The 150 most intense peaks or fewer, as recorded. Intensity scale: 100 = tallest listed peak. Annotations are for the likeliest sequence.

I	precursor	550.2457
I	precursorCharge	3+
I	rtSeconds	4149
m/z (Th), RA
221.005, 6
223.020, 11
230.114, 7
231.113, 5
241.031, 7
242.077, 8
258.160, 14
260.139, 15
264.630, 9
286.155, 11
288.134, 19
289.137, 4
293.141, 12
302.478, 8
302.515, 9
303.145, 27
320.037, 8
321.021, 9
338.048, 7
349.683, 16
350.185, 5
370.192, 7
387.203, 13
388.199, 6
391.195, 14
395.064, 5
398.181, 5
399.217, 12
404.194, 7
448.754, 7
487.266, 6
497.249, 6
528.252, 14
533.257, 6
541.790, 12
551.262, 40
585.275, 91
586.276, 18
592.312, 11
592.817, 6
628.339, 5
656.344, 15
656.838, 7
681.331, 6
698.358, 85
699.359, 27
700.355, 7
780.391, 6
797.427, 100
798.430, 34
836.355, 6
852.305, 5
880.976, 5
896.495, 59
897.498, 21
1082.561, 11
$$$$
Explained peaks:
230.114: int GAT
258.160: int WV-28
260.139: int TW-28
264.630: y4^2
286.155: int WV
288.134: int TW
289.137: int TW isotope
293.141: y5^2
320.037: b2-18
338.048: b2
349.683: y6^2
350.185: y6^2 isotope
387.203: int TWV
391.195: y3
399.217: y7^2
448.754: y8^2
528.252: y4
541.790: y9^2
585.275: y5
586.276: y5 isotope
592.312: y10^2
592.817: y10^2 isotope
656.344: y12^2
681.331: y6-17
698.358: y6
699.359: y6 isotope
797.427: y7
798.430: y7 isotope
852.305: b7
896.495: y8
897.498: y8 isotope
Rank 1: DC(+119.00)GATWVVLGHSER - 90%
Modified residues: cysteinylation on C2
Elemental formula: C68H105N21O23S2
Explained intensity: 75%
Bonds covered: 9 of 13
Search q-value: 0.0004
Taxon: Homo sapiens

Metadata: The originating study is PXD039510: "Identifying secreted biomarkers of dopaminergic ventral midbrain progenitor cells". This one is from Homo sapiens. Proteolysis: trypsin. How were the ions fragmented? By HCD.